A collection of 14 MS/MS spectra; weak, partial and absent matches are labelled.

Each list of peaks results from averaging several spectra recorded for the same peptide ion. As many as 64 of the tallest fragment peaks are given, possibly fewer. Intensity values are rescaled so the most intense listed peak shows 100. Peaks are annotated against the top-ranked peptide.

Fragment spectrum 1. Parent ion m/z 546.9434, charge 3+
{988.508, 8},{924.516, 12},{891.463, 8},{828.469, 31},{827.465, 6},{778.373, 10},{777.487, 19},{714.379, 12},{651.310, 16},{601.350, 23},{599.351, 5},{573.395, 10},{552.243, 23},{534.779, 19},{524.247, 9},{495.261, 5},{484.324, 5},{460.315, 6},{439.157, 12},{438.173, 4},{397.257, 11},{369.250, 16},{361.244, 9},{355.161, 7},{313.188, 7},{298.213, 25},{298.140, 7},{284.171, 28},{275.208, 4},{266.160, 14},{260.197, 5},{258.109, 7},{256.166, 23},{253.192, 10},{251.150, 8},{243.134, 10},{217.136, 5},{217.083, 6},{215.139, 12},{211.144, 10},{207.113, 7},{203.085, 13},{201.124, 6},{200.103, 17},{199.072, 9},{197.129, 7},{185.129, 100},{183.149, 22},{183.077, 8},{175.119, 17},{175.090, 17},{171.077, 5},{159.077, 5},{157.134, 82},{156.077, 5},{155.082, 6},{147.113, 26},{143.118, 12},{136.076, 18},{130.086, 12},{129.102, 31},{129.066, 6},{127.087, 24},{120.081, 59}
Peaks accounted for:
- 175.119: y1
- 778.373: y6
- 891.463: y7
- 988.508: y8
- 439.157: b4
- 552.243: b5
- 651.310: b6
- 484.324: y4-CH4SO
- 599.351: y5-CH4SO
- 714.379: y6-CH4SO
- 827.465: y7-CH4SO
- 924.516: y8-CH4SO
- 524.247: a5
Rank 1: HN[Deamidated]GEIVPLDDIM[Oxidation]LR 0.90
Modified residues: deamidation on N2 and oxidation on M12
Molecular formula: C70H115N19O24S
Bonds covered: 6 of 13
Source protein: Magnesium-transporting ATPase, P-type 1 (mgtA, P0ABB8)
Species: Escherichia coli

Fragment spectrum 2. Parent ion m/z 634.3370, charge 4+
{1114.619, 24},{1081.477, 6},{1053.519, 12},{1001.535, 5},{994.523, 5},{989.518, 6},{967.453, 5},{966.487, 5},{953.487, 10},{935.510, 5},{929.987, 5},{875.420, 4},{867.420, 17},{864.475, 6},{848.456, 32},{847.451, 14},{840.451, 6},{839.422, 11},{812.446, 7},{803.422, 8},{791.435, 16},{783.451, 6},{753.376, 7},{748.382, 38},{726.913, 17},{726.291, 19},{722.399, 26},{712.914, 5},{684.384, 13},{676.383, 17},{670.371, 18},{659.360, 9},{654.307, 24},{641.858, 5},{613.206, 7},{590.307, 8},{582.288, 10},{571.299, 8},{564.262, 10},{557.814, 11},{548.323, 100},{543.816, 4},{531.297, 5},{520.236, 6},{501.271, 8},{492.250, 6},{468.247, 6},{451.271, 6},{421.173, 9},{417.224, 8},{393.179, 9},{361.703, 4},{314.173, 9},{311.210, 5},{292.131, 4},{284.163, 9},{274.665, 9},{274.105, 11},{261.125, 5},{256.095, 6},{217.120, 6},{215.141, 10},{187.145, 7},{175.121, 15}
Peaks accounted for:
- 175.121: y1
- 451.271: y3
- 548.323: y4
- 274.665: y4^2
- 676.383: y5
- 953.487: y7
- 864.475: b9
- 1001.535: b10
- 501.271: b10^2
- 1114.619: b11
- 557.814: b11^2
- 641.858: b13^2
- 670.371: b14^2
- 726.913: b15^2
- 791.435: b16^2
- 848.456: b17^2
- 929.987: b18^2
- 531.297: y4-NH3
- 659.360: y5-NH3
- 847.451: b9-NH3
- 261.125: int PY
- 292.131: int YQ
- 468.247: int PAGLE
- 520.236: int LENY
- 582.288: int PAGLEN
Rank 1: GLSGGNKIHHIPAGLENYQPYIR 0.99
Modified residues: none
Molecular formula: C114H176N34O32
Bonds covered: 12 of 22

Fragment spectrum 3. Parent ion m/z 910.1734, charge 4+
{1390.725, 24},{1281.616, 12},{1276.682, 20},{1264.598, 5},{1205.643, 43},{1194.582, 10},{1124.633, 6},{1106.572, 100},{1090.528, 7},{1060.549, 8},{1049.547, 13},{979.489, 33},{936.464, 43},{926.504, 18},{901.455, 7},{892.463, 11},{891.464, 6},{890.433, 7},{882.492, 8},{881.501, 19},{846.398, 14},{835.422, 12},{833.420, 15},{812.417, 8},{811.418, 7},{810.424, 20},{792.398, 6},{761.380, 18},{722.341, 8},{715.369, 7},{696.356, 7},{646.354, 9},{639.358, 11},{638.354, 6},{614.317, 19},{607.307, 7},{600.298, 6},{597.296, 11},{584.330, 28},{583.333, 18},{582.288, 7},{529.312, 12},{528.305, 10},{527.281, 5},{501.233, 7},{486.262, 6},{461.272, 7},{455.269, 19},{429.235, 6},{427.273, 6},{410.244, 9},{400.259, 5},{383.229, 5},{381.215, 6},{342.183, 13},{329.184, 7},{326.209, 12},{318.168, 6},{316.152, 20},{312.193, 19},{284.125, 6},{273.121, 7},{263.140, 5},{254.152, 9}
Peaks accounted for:
- 461.272: y4
- 646.354: y6
- 761.380: y7
- 979.489: y9
- 1194.582: y11
- 1281.616: y12
- 329.184: b4
- 1090.528: y10-NH3
- 1264.598: y12-NH3
- 254.152: b3-H2O
- 410.244: b5-H2O
Rank 1: GTLGVDYKPGN[Deamidated]WTFNLN[Deamidated]SDFQSSQFADNANTVK 0.25; or GTLGVDYKPGN[Deamidated]WTFN[Deamidated]LNSDFQSSQFADNANTVK 0.25; or GTLGVDYKPGNWTFN[Deamidated]LN[Deamidated]SDFQSSQFADNANTVK 0.10
Localization is not certain.

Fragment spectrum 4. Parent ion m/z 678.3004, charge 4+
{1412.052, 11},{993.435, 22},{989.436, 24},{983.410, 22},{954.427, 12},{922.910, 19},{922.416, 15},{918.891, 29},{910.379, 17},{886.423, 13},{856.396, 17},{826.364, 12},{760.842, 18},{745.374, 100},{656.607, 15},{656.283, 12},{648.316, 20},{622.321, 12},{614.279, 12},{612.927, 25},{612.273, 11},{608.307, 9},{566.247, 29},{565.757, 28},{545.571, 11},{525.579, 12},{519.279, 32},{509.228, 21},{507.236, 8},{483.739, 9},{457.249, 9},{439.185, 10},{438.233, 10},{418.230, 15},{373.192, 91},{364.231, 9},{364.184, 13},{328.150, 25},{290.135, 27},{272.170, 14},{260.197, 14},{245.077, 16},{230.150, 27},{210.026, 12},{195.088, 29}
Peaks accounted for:
- 290.135: y3
- 418.230: y4
- 519.279: y5
- 648.316: y6
- 745.374: y7
- 373.192: y7^2
- 989.436: y9
- 195.088: b2
- 509.228: b4
- 566.247: b5
- 507.236: b14^3
- 918.891: b17^2
- 612.927: b17^3
- 983.410: b18^2
- 364.184: y7-H2O^2
- 856.396: y8-H2O
- 910.379: b17-NH3^2
- 230.150: int TK
- 245.077: int DE
- 328.150: int PET
Rank 1: HGWQGTEEGKHTGNMADEPETKPSS 0.90
Modified residues: none
Molecular formula: C112H168N34O43S
Bonds covered: 11 of 24
Source protein: Glutathione-regulated potassium-efflux system protein KefC (kefC, P03819)
Species: Escherichia coli

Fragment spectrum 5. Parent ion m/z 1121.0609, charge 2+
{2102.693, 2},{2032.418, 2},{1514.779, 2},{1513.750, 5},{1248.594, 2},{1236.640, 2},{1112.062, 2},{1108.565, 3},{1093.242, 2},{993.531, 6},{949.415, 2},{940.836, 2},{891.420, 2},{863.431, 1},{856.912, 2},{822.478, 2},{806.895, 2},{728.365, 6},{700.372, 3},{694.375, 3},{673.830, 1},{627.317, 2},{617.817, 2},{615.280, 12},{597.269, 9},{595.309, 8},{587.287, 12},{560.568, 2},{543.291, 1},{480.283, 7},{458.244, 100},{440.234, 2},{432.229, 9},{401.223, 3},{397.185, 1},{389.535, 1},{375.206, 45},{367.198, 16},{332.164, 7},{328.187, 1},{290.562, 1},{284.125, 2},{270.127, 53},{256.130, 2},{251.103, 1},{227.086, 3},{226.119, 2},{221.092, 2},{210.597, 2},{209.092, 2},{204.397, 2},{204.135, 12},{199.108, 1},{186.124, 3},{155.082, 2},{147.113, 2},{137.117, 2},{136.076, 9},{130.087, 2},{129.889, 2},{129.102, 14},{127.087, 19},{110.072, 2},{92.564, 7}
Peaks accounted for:
- 147.113: y1
- 204.135: y2
- 367.198: y3
- 480.283: y4
- 595.309: y5
- 694.375: y6
- 822.478: y7
- 993.531: y9
- 1108.565: y10
- 1236.640: y11
- 1513.750: y13
- 615.280: b7
- 728.365: b8
- 891.420: b9
- 1248.594: b12
- 129.102: y1-H2O
- 130.087: y1-NH3
- 186.124: y2-H2O
- 397.185: b5-H2O
- 597.269: b7-H2O
- 587.287: a7
- 700.372: a8
- 863.431: a9
- 1112.062: precursor-H2O^2
- 328.187: int VDL
- 136.076: immonium Y
Rank 1: GTANAAEIYNKDGNKVDLYGK 0.99
Modified residues: none
Molecular formula: C97H153N27O34
Bonds covered: 13 of 20
Source protein: Outer membrane porin F (ompF, P02931)
Species: Escherichia coli

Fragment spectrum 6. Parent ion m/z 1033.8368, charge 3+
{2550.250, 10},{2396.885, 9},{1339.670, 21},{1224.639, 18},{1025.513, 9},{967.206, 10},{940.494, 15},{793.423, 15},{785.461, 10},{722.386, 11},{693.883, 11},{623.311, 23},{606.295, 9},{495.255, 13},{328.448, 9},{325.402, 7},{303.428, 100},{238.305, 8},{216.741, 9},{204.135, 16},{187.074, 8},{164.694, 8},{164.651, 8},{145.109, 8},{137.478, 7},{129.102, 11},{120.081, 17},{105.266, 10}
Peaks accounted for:
- 204.135: y2
- 495.255: y4
- 623.311: y5
- 722.386: y6
- 793.423: y7
- 940.494: y8
- 1224.639: y11
- 1339.670: y12
- 129.102: y1-H2O
- 606.295: y5-NH3
- 120.081: immonium F
Rank 1: GNGFATYRNTDFFGLVDGLNFAVQYQGK 0.90
Modified residues: none
Molecular formula: C142H203N37O42
Bonds covered: 8 of 27
Source protein: Outer membrane porin C (ompC, P06996)
Species: Escherichia coli

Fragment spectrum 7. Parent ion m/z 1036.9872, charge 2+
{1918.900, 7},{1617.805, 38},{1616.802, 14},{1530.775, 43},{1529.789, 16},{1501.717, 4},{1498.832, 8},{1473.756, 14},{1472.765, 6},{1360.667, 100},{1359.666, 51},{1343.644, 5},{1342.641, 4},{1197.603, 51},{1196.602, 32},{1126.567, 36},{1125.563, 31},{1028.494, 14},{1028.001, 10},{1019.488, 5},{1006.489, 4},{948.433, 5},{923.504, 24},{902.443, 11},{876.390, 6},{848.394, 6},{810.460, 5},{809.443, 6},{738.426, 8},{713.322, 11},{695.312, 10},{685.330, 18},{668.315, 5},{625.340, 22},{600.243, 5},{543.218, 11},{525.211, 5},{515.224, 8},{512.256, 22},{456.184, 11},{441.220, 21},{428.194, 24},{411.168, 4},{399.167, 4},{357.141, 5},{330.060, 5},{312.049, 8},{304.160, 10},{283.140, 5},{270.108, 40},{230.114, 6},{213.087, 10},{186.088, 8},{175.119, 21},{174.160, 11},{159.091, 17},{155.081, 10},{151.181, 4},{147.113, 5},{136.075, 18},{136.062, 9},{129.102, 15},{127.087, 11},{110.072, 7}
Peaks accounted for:
- 175.119: y1
- 304.160: y2
- 441.220: y3
- 512.256: y4
- 625.340: y5
- 738.426: y6
- 809.443: y7
- 1126.567: y10
- 1197.603: y11
- 1360.667: y12
- 1473.756: y13
- 1530.775: y14
- 1617.805: y15
- 902.443: y16^2
- 1918.900: y17
- 155.081: b2
- 270.108: b3
- 456.184: b4
- 543.218: b5
- 600.243: b6
- 713.322: b7
- 876.390: b8
- 1342.641: y12-H2O
- 1343.644: y12-NH3
- 525.211: b5-H2O
- 695.312: b7-H2O
- 127.087: a2
- 428.194: a4
- 515.224: a5
- 685.330: a7
- 848.394: a8
- 1028.001: precursor-H2O^2
- 1028.494: precursor-NH3^2
- 213.087: int PD
- 399.167: int PDW
- 110.072: immonium H
- 136.075: immonium Y
- 159.091: immonium W
Rank 1: GPDWSGIYASDN[Deamidated]AILAHER 0.99
Modified residues: deamidation on N12
Molecular formula: C91H133N25O31
Bonds covered: 15 of 18
Source protein: Asparagine synthetase B [glutamine-hydrolyzing] (asnB, P22106)
Species: Escherichia coli

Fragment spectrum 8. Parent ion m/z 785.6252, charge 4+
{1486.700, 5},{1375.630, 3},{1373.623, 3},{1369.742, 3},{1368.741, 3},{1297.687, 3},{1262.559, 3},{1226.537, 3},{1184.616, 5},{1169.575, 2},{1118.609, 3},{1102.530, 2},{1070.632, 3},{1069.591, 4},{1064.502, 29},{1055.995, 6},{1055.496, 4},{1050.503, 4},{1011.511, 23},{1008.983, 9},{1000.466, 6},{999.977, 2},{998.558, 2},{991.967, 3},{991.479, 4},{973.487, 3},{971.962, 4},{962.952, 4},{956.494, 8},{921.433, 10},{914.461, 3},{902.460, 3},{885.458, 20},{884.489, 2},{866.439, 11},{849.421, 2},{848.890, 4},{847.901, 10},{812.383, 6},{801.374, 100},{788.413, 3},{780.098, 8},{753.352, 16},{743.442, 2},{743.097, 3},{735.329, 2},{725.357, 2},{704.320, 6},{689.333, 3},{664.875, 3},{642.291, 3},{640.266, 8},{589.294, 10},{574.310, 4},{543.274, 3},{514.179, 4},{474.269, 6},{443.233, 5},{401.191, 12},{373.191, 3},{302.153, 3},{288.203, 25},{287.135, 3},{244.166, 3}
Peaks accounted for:
- 288.203: y2
- 474.269: y4
- 589.294: y5
- 704.320: y6
- 801.374: y7
- 401.191: y7^2
- 914.461: y8
- 1011.511: y9
- 640.266: b6
- 753.352: b7
- 866.439: b8
- 1226.537: b11
- 1373.623: b12
- 1486.700: b13
- 812.383: b14^2
- 847.901: b15^2
- 921.433: b16^2
- 971.962: b17^2
- 1000.466: b18^2
- 849.421: b8-NH3
- 962.952: b17-H2O^2
- 991.967: b18-NH3^2
- 1055.995: b19-H2O^2
- 725.357: a7
- 287.135: int ATN
- 514.179: int PDDAD
Rank 1: HATNSELLC[Carbamidomethyl]EAFLHAFTGQ[Deamidated]PLPDDADLR 0.99
Modified residues: carbamidomethylation on C9 and deamidation on Q19
Molecular formula: C137H207N37O46S
Bonds covered: 18 of 27
Source protein: Met repressor (metJ, P0A8U6)
Species: Escherichia coli

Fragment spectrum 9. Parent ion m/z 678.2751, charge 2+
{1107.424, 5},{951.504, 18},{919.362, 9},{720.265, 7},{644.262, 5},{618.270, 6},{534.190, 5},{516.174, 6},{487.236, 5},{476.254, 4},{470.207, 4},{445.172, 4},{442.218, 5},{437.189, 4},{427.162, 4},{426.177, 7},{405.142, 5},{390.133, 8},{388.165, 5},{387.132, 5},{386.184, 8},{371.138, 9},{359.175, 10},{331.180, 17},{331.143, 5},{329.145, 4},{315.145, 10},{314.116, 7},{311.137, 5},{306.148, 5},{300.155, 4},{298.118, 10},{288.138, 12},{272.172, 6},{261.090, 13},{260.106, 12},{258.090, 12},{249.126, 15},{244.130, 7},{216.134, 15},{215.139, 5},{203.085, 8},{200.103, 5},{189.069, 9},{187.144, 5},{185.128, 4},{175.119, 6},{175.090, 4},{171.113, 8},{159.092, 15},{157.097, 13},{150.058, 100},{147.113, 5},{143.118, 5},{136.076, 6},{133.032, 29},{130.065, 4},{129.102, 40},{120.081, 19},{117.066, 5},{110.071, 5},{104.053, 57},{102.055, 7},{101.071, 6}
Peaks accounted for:
- 150.058: y1
- 249.126: y2
- 306.148: y3
- 437.189: y4
- 405.142: b4
- 534.190: b5
- 720.265: b6
- 919.362: b8
- 1107.424: b10
- 288.138: y3-H2O
- 258.090: b3-H2O
- 387.132: b4-H2O
- 516.174: b5-H2O
- 117.066: a2
- 260.106: int AMG
- 331.143: int QAM
- 359.175: int AMGV
- 386.184: int WQA
- 388.165: int QAMG
- 390.133: int MEE
- 427.162: int EEW-H2O
- 445.172: int EEW
- 101.071: immonium Q
- 102.055: immonium E
- 104.053: immonium M
- 159.092: immonium W
Rank 1: GSMEEWQAMGVM 0.99
Modified residues: none
Molecular formula: C56H86N14O19S3
Bonds covered: 7 of 11
Source protein: Uridine phosphorylase (udp, P12758)
Species: Escherichia coli

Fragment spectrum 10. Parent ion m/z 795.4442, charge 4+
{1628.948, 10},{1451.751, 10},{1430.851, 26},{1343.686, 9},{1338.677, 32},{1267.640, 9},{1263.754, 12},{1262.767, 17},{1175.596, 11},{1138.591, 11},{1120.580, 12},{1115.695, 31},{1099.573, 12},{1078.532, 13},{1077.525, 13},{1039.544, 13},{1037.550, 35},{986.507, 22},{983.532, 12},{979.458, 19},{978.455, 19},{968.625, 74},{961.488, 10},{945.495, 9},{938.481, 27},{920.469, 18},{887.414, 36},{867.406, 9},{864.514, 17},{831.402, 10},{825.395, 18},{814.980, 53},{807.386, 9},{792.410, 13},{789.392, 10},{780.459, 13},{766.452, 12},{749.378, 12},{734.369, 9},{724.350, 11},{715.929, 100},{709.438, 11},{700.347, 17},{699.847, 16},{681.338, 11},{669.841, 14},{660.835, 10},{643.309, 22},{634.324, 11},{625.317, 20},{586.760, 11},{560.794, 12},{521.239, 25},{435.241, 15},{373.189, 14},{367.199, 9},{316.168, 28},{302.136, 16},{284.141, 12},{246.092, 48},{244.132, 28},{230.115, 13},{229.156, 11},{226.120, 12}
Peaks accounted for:
- 968.625: y9
- 1115.695: y10
- 1262.767: y11
- 1430.851: y13
- 715.929: y13^2
- 766.452: y14^2
- 1628.948: y15
- 814.980: y15^2
- 864.514: y16^2
- 724.350: b6
- 825.395: b7
- 938.481: b8
- 1037.550: b9
- 1138.591: b10
- 1267.640: b11
- 634.324: b11^2
- 1338.677: b12
- 669.841: b12^2
- 1451.751: b13
- 807.386: b7-H2O
- 920.469: b8-H2O
- 1120.580: b10-H2O
- 560.794: b10-H2O^2
- 625.317: b11-H2O^2
- 660.835: b12-H2O^2
- 244.132: int DK
- 302.136: int TEA
- 316.168: int PAF
- 367.199: int PTPA
- 1263.754: y11 iso1
Rank 1: GWETHLTIVTEALVPTPAFFPLIDKLAAK 0.99
Modified residues: none
Molecular formula: C152H236N34O40
Bonds covered: 14 of 28
Source protein: Probable HTH-type transcriptional regulator YhaJ (yhaJ, P67660)
Species: Escherichia coli

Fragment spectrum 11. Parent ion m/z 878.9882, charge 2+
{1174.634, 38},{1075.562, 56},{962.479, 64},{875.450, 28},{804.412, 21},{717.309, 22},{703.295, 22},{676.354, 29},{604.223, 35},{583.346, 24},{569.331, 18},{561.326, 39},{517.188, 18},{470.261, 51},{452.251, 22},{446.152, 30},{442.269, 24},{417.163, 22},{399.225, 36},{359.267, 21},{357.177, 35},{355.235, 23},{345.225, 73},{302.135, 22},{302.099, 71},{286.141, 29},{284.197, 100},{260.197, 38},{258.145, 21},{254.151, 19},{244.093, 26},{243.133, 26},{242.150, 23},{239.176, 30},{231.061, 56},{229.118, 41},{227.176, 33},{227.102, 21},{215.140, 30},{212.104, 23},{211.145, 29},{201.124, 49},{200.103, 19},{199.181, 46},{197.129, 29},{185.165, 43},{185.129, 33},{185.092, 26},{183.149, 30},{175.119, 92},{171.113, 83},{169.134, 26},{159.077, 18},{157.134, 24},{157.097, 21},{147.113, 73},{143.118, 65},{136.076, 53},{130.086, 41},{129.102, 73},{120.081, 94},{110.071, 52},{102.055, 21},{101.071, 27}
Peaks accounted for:
- 147.113: y1
- 260.197: y2
- 359.267: y3
- 561.326: y5
- 676.354: y6
- 804.412: y7
- 875.450: y8
- 962.479: y9
- 1075.562: y10
- 1174.634: y11
- 171.113: b2
- 284.197: b3
- 355.235: b4
- 470.261: b5
- 583.346: b6
- 129.102: y1-H2O
- 130.086: y1-NH3
- 452.251: b5-H2O
- 143.118: a2
- 442.269: a5
- 302.135: int SDV
- 399.225: int ADIV
- 417.163: int DSDV
- 446.152: int QDSD
- 101.071: immonium Q
Rank 1: GLLADIVLSAQDSDVIK 0.99
Modified residues: none
Molecular formula: C77H133N19O27
Bonds covered: 14 of 16
Source protein: HTH-type transcriptional regulator cbl (cbl, Q47083)
Species: Escherichia coli

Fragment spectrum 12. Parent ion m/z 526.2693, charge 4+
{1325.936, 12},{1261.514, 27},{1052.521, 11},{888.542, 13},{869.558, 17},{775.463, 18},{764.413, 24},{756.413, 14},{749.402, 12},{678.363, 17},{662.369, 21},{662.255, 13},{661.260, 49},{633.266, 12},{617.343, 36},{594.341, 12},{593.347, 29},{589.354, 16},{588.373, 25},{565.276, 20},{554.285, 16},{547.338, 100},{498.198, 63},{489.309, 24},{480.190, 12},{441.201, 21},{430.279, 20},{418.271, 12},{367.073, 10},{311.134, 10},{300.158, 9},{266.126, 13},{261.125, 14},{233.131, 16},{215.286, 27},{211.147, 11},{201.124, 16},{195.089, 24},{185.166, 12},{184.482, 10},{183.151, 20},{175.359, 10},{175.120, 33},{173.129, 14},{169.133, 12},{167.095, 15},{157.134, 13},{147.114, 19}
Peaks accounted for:
- 175.120: y1
- 547.338: y4
- 662.369: y5
- 775.463: y6
- 888.542: y7
- 195.089: b2
- 498.198: b5
- 661.260: b6
- 480.190: b5-H2O
- 167.095: a2
- 633.266: a6
- 441.201: int PLDD
- 554.285: int PLDDI
- 662.255: b6 iso1
Rank 1: HGTSDYPLDDIIIDPFKR 0.90
Modified residues: none
Molecular formula: C95H144N24O30
Bonds covered: 8 of 17
Source protein: Psp operon transcriptional activator (pspF, P37344)
Species: Escherichia coli

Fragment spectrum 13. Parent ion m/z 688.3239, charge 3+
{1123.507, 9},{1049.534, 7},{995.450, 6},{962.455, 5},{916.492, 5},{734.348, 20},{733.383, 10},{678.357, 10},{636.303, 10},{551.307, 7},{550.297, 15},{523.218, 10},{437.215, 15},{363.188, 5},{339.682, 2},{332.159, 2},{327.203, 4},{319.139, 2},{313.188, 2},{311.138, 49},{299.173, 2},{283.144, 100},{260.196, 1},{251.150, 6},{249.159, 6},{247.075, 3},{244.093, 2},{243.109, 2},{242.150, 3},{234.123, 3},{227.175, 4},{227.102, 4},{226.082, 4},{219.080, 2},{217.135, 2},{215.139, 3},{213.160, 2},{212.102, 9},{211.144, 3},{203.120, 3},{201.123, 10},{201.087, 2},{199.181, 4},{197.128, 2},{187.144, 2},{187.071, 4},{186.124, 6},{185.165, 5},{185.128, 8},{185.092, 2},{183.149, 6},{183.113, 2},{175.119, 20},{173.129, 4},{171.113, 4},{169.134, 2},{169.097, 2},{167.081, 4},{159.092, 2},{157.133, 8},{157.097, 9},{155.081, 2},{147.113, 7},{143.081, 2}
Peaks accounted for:
- 147.113: y1
- 363.188: y3
- 523.218: y4
- 636.303: y5
- 995.450: y8
- 1123.507: y10
- 251.150: b2
- 437.215: b4
- 550.297: b5
- 678.357: b6
- 339.682: b6^2
- 551.307: b5 iso1
Rank 1: HLDAIQN[Deamidated]FGAMDILC[Carbamidomethyl]TDK 0.99
Modified residues: deamidation on N7 and carbamidomethylation on C15
Molecular formula: C88H139N23O30S2
Bonds covered: 10 of 17
Source protein: Magnesium-transporting ATPase, P-type 1 (mgtA, P0ABB8)
Species: Escherichia coli

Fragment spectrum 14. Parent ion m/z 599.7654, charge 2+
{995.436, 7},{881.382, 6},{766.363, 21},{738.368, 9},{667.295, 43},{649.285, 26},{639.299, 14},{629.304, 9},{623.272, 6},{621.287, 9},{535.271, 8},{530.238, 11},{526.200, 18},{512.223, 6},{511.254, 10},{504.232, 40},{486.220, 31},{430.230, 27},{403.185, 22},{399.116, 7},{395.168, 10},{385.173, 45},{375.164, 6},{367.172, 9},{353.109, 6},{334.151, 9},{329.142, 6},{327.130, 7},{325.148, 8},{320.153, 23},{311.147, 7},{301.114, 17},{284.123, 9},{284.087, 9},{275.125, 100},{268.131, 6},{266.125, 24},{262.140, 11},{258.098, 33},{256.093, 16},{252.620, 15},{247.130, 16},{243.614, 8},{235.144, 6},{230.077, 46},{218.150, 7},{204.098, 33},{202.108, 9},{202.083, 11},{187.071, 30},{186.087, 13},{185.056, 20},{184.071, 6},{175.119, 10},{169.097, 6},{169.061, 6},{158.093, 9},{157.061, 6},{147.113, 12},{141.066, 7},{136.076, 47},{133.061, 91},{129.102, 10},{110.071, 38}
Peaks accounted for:
- 133.061: y1
- 204.098: y2
- 275.125: b2
- 403.185: b3
- 504.232: b4
- 667.295: b5
- 334.151: b5^2
- 766.363: b6
- 881.382: b7
- 995.436: b8
- 186.087: y2-H2O
- 187.071: y2-NH3
- 301.114: y3-NH3
- 385.173: b3-H2O
- 486.220: b4-H2O
- 649.285: b5-H2O
- 325.148: b5-H2O^2
- 247.130: a2
- 639.299: a5
- 738.368: a6
- 202.083: int N[Deamidated]N-CO
- 230.077: int N[Deamidated]N
- 266.125: int HQ
- 329.142: int VN[Deamidated]N
- 367.172: int HQT
- 530.238: int HQTY
- 110.071: immonium H
- 136.076: immonium Y
Rank 1: HHQTYVN[Deamidated]NAN 0.80; or HHQTYVNN[Deamidated]AN 0.15
Localization is not certain.
Source protein: Superoxide dismutase [Mn] (sodA, P00448)
Species: Escherichia coli

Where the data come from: Species of origin: Escherichia coli. Fragmentation mode: HCD.